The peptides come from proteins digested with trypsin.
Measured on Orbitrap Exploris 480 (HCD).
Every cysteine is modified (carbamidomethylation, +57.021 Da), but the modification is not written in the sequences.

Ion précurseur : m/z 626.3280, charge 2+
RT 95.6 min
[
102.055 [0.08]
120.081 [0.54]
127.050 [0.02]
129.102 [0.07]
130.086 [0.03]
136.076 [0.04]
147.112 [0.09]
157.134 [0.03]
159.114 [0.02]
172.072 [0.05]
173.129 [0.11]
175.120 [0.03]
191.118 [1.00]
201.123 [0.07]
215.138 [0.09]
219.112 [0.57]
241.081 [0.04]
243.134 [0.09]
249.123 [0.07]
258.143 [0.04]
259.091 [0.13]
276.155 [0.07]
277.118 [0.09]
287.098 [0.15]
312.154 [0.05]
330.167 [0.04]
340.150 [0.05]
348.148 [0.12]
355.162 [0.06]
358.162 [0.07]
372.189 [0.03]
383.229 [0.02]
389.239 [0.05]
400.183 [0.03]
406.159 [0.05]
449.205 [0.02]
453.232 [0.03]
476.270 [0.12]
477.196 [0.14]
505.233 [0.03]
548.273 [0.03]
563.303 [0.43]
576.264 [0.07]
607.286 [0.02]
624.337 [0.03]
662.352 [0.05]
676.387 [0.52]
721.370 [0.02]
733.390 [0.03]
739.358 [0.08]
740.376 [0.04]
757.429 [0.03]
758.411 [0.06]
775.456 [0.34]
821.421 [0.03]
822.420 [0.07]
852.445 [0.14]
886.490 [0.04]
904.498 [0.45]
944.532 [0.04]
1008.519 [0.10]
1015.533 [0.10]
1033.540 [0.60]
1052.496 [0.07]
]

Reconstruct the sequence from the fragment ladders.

A neutral mass of 1250.641 Da follows from the precursor at m/z 626.3280 with charge 2+.

y series read C-terminus first; origin at water plus a proton (19.018):
y1 147.112: +128.094 = K
y2 276.155: +129.043 = E
y3 389.239: +113.084 = L/I
y4 476.270: +87.031 = S
y5 563.303: +87.033 = S
y6 676.387: +113.084 = L/I
y7 775.456: +99.069 = V
y8 904.498: +129.042 = E
y9 1033.540: +129.042 = E
End of the y ladder to MH+: 218.11 = a gap consistent with A + F

b series read N-terminus first; origin at a proton (1.007):
b2 219.112: +218.105 = a gap consistent with A + F
b4 477.196: +258.084 = a mass that would fit E + E
b5 576.264: +99.068 = V

Combined: [218.105 Da]EEVLSSLEK. These steps give only the mass of each gap. I and L are not distinguished.

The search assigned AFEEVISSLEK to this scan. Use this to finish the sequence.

- AF: calculated 218.106, observed 218.105
Its calculated mass is 1250.639 Da, and the precursor gives 1250.641.

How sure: confident
Peak annotations: 191.118 = a2; 1033.540 = y9; 219.112 = b2; 120.081 = imm F; 676.387 = y6; 904.498 = y8; 563.303 = y5; 775.456 = y7; 477.196 = b4; 259.091 = int. EE; 476.270 = y4; 173.129 = int. IS-CO; 1015.533 = y9-H2O; 215.138 = int. LE-CO; 277.118 = int. FE; 243.134 = int. LE; 147.112 = y1; 102.055 = imm E; 249.123 = int. FE-CO; 358.162 = int. EEV; 201.123 = int. IS; 576.264 = b5; 129.102 = y1-H2O; 276.155 = y2; 340.150 = int. EEV-H2O; 406.159 = int. FEE; 389.239 = y3; 312.154 = int. SLE-H2O; 258.143 = y2-H2O; 241.081 = int. EE-H2O; 886.490 = y8-H2O; 330.167 = int. SLE; 130.086 = y1-NH3; 548.273 = a5; 449.205 = a4
Likely also present: GNDILDYISNK/2 at m/z 626.31, with 172.072 = b2; 287.098 = b3; 400.183 = b4; 624.337 = y5; 739.358 = y6; 852.445 = y7